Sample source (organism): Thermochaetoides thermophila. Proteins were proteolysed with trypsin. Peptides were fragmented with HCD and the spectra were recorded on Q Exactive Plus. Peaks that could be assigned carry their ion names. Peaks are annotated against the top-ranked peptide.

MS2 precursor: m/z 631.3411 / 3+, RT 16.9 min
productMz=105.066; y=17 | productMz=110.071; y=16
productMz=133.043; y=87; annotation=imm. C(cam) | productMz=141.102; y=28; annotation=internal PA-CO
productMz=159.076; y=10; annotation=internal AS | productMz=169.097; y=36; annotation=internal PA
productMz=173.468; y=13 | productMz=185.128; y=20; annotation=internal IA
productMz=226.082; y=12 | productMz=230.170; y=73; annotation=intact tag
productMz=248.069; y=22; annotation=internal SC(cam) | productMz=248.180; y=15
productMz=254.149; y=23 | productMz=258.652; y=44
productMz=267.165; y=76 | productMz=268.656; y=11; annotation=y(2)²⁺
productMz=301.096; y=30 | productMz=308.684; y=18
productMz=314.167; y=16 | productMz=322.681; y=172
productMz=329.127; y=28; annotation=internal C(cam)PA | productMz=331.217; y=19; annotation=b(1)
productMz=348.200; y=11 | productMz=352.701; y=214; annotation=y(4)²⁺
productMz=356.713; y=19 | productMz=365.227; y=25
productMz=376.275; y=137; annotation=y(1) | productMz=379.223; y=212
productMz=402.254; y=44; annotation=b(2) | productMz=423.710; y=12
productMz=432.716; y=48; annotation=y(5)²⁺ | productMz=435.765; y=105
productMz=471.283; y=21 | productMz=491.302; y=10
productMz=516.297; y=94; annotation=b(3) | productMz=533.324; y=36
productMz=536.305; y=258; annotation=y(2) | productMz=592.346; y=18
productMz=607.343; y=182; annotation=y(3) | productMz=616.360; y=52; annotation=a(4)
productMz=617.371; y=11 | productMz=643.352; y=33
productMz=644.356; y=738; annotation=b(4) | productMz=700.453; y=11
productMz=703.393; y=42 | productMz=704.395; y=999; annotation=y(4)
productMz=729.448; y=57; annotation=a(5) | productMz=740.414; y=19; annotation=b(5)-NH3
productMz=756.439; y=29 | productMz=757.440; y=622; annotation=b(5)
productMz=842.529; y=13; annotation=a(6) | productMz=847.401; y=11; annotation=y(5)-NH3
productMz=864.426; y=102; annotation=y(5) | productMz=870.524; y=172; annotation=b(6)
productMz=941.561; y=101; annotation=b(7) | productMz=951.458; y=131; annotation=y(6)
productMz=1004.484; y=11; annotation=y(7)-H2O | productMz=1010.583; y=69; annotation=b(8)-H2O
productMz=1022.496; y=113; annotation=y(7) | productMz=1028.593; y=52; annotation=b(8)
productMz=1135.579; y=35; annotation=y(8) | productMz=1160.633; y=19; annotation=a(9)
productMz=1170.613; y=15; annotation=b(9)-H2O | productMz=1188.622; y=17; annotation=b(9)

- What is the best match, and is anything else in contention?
  (tmt)-TANQIIASC(cam)PAC(cam)K(tmt) (confidence 99%)

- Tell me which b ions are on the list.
  b1, b2, b3, b4, b5, b6, b7, b8 and b9.

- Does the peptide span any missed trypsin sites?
  No missed cleavages.

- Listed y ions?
  y1, y2, y3, y4, y5, y6, y7 and y8.

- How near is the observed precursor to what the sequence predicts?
  Calculated m/z: 631.3427; error: -2.5 ppm.